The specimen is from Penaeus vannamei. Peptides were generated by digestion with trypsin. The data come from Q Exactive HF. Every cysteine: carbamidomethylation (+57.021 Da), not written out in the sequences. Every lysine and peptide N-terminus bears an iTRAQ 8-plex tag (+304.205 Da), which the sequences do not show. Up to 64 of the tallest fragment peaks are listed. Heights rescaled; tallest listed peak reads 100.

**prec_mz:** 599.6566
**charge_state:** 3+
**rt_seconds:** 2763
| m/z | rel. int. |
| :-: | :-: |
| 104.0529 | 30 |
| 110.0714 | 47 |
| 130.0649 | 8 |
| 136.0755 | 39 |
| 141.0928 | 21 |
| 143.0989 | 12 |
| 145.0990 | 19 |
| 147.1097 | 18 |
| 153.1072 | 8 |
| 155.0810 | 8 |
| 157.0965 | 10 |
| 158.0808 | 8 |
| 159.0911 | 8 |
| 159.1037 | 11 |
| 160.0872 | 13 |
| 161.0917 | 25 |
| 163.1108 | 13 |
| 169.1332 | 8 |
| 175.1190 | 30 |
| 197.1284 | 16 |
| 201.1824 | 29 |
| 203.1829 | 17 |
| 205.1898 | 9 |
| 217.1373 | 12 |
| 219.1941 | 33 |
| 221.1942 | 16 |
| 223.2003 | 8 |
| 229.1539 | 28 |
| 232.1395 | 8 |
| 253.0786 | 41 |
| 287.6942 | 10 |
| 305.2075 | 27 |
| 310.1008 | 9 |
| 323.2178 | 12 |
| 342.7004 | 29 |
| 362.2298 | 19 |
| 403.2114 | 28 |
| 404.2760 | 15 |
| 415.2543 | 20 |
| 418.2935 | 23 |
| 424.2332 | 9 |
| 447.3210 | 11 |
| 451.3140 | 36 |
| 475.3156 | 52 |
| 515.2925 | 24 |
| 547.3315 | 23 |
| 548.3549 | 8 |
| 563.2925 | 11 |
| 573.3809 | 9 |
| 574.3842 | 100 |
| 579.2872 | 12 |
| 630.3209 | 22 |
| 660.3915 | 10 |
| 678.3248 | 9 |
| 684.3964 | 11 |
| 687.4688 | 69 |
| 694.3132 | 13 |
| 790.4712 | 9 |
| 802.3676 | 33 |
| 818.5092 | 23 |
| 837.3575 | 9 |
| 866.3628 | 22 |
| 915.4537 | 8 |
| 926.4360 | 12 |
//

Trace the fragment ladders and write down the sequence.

The neutral mass is 1795.948 Da for the 3+ precursor at m/z 599.6566.

Reading the y ions from the C-terminus, with water plus a proton (19.018) as the start:
y1 175.1190: +156.1012 = R
y2 232.1395: +57.0205 = G
y(n) 579.2872: +347.1477 = a stretch of undetermined residues
y(n) 694.3132: +115.0260 = a gap consistent with D
y(n) 866.3628: +172.0496 = maybe D + G; order not shown
From the last y ion up to MH+: 930.59 = a stretch of undetermined residues

b ions: N-terminus first, starting mass one proton (1.007):
b1 362.2298: +361.2225 = G with the terminal +304.21
b2 475.3156: +113.0858 = L/I
b3 574.3842: +99.0686 = V
b4 687.4688: +113.0846 = L/I
b5 818.5092: +131.0404 = M

Given the precursor mass, the b ion at 818.5092 and the y ion at 866.3628 break bonds that are 113.09 apart: L/I

These singly charged ions give only part of the sequence: GLVLML(172.0496 Da)(115.0260 Da)(347.1477 Da)GR. Read L as L or I.

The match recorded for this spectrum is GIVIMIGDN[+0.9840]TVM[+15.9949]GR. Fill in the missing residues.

GD weighs 172.048, for the gap of 172.0496.
N[+0.9840] weighs 115.027, for the gap of 115.0260.
TVM[+15.9949] weighs 347.151, for the gap of 347.1477.
The whole peptide comes to 1795.948 Da, against 1795.948 measured.

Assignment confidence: almost certain, 99%
Fragment assignments: 104.0529: imm M; 175.1190: y1; 232.1395: y2; 362.2298: b1; 447.3210: a2; 475.3156: b2; 515.2925: y5-CH4SO; 574.3842: b3; 579.2872: y5; 630.3209: y6-CH4SO; 687.4688: b4; 694.3132: y6; 802.3676: y8-CH4SO; 818.5092: b5; 866.3628: y8; 915.4537: y9-CH4SO